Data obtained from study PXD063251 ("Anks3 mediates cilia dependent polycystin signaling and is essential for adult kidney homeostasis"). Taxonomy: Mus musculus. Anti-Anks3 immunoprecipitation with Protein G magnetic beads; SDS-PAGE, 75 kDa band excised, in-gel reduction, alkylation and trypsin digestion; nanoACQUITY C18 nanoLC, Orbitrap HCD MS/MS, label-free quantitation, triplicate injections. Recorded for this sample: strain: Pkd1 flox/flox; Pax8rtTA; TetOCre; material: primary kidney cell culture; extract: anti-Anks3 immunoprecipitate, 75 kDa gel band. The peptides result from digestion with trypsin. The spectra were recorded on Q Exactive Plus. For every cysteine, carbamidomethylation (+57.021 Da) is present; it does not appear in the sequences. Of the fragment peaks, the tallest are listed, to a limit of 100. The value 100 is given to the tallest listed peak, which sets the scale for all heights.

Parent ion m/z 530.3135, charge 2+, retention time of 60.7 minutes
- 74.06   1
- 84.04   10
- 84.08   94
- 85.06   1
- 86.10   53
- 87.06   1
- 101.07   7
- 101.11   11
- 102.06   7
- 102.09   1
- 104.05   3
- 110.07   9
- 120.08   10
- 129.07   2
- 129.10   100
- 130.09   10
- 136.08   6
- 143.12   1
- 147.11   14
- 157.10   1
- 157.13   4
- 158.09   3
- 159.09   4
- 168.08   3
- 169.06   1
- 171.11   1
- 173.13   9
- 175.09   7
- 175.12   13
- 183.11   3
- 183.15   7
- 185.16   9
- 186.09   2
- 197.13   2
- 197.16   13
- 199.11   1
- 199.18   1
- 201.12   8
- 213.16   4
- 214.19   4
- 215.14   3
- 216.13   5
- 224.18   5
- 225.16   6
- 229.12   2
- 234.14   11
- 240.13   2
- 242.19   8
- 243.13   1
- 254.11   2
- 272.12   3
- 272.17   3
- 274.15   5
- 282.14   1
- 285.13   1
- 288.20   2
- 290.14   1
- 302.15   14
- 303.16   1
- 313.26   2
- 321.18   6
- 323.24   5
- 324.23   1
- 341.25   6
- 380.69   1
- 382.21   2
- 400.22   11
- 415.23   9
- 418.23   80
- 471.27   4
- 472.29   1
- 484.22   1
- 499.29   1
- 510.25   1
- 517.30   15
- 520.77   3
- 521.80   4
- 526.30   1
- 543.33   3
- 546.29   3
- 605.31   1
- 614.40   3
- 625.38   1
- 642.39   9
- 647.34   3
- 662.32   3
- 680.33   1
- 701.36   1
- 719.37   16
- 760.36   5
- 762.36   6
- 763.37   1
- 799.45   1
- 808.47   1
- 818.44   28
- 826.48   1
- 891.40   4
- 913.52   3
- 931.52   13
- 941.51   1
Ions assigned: immonium K-NH3 (84.08) | immonium L/I (86.10) | a1+ (101.11) | y1-H2O+ (129.10) | y1-NH3+ (130.09) | y1+ (147.11) | immonium W (159.09) | int LV-CO (185.16) | int VP (197.13) | int LV (213.16) | a2+ (214.19) | y2-H2O+ (216.13) | b2-H2O+ (224.18) | b2-NH3+ (225.16) | y2+ (234.14) | b2+ (242.19) | int PSS-H2O (254.11) | int PSS (272.12) | int VW(+15.99)-CO (274.15) | int VW(+15.99) (302.15) | y3-H2O+ (303.16) | a3+ (313.26) | y3+ (321.18) | b3-H2O+ (323.24) | b3-NH3+ (324.23) | b3+ (341.25) | y4-H2O+ (400.22) | int LVW(+15.99) (415.23) | y4+ (418.23) | y5-H2O+ (499.29) | y5+ (517.30) | p-NH3++ (521.80) | b4-NH3+ (526.30) | b4+ (543.33) | a5+ (614.40) | b5+ (642.39) | y6-H2O+ (701.36) | y6+ (719.37) | b7-H2O+ (808.47) | y7+ (818.44) | b7+ (826.48) | b8+ (913.52) | y8+ (931.52)
Hits:
  KLVW(+15.99)VPSSK: 0.90
Mods: oxidation on W4
Elemental formula: C50H82N12O13
Calculated mass: 1058.6124 Da
Mass error: +0.0 ppm
From protein: Myosin-9 (Myh9, Q8VDD5)
Precursor neutral mass: 1058.612 Da
Residues whose order the peaks leave open: none